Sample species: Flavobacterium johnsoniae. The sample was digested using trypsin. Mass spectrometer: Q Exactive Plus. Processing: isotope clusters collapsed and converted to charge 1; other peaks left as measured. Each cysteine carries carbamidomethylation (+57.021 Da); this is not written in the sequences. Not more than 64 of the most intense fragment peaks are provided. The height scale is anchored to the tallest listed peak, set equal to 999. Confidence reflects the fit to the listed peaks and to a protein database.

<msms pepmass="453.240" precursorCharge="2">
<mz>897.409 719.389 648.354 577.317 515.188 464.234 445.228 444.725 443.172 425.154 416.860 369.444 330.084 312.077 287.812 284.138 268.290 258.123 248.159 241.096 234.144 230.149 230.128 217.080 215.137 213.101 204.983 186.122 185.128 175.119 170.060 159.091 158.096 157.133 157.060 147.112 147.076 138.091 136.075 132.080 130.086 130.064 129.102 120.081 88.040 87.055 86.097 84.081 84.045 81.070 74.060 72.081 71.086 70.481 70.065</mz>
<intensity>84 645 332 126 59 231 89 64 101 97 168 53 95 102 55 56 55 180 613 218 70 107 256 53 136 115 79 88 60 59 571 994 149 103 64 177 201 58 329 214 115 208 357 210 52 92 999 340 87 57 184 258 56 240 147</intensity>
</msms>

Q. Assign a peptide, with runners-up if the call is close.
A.
  WAAITDTK (confident, 99%)

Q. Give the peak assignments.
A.
y(1): 147.112
y(2): 248.159
y(4): 464.234
y(5): 577.317
y(6): 648.354
y(7): 719.389
b(2): 258.123
y(1)-H2O: 129.102
y(1)-NH3: 130.086
y(2)-H2O: 230.149
a(2): 230.128
parent-NH3^2+: 444.725
int AI-CO: 157.133
int AI: 185.128
int IT: 215.137
int TD: 217.080
imm. T: 74.060
imm. K-NH3: 84.081
imm. L/I: 86.097
imm. D: 88.040
imm. W: 159.091

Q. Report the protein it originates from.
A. beta-N-acetylhexosaminidase (BKM63_23295, A0A1J7CJG8), residues 430 to 437 (shared; other genes: 1).

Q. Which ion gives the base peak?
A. The annotation at m/z 86.097 is imm. L/I, which stands for the immonium ion of leucine or isoleucine.

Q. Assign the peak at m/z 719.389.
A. Ion: y(7). m/z: 719.389. Corresponds to the last 7 residues (AAITDTK), charge 1+.

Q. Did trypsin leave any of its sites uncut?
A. No site was missed.